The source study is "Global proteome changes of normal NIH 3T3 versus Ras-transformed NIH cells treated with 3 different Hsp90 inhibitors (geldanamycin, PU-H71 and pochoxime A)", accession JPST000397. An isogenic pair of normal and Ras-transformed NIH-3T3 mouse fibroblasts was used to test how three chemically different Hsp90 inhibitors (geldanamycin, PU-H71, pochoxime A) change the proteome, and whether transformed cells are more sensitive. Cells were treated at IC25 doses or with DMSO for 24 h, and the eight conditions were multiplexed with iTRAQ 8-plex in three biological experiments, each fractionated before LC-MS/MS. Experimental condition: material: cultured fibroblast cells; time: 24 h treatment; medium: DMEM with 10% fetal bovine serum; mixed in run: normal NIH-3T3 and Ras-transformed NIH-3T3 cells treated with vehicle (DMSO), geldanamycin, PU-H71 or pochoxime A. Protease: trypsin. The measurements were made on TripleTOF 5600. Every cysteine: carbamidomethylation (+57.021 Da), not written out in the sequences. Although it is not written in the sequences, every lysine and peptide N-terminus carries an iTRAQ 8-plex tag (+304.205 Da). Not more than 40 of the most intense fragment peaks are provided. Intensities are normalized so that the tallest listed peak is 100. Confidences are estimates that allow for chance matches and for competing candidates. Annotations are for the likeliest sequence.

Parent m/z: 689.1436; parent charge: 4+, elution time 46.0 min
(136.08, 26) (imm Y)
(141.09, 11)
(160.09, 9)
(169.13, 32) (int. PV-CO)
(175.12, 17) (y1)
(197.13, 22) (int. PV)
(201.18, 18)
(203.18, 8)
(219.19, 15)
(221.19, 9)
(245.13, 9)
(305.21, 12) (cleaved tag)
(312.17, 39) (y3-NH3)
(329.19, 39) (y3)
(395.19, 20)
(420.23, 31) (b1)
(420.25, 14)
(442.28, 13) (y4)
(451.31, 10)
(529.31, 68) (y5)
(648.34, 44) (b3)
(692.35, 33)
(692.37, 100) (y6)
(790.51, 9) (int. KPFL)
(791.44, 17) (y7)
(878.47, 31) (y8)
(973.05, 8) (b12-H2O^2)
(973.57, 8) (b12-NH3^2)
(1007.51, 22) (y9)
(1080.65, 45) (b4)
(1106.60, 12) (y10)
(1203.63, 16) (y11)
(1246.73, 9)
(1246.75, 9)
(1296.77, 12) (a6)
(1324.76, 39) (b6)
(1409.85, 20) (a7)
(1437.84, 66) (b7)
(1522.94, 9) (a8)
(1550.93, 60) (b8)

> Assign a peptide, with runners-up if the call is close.
DLDKPFLLPVESVYSIPGR (99%)